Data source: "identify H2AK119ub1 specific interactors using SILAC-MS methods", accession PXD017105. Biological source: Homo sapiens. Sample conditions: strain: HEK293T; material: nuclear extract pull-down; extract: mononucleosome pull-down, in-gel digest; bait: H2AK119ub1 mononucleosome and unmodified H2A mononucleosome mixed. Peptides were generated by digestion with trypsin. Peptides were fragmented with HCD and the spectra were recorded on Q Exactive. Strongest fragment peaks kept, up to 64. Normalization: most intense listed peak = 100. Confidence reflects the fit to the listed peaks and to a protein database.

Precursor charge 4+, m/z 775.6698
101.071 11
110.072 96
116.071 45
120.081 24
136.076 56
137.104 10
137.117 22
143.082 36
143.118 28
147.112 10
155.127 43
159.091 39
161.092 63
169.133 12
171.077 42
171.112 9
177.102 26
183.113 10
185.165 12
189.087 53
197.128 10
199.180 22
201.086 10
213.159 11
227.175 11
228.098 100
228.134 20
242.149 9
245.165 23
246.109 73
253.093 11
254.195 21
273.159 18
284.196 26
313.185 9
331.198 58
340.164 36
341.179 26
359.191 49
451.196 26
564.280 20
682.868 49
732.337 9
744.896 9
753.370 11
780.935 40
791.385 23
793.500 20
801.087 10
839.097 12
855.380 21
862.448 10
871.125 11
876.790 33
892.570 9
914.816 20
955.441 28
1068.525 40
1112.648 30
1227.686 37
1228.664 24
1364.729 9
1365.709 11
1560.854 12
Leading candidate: STGLILDSGATHTTAIPVHDGYVLQQGIVK(+8)
Confidence: 0.90
Formula: C131[13C]6H223N35[15N]2O44; Bond coverage: 13 of 29; Protein: Actin-like protein 6A (ACTL6A, O96019); Residues: 165-194; Precursor neutral mass: 3098.650 Da; Stretches of unproven order: S1-T2, D7-I16, P17-V18, G21-Y22, L24-I28
Fragment ions:
- 101.071: imm. Q
- 110.072: imm. H
- 136.076: imm. Y
- 137.117: y1-H2O
- 143.118: int. GL-CO
- 155.127: y1
- 161.092: a2
- 169.133: int. PV-CO
- 171.077: b2-H2O
- 171.112: int. GL
- 185.165: int. VL-CO
- 189.087: b2
- 197.128: int. PV
- 199.180: int. LI-CO
- 213.159: int. VL
- 227.175: int. LI
- 228.098: b3-H2O
- 242.149: int. LQ
- 246.109: b3
- 253.093: int. HD
- 254.195: y2
- 284.196: int. GLI
- 331.198: a4
- 341.179: b4-H2O
- 359.191: b4
- 682.868: y12 2+
- 780.935: y14 2+
- 793.500: y7
- 839.097: y24 3+
- 876.790: y25 3+
- 892.570: y8
- 1112.648: y10
- 1227.686: y11
- 1364.729: y12
- 1560.854: y14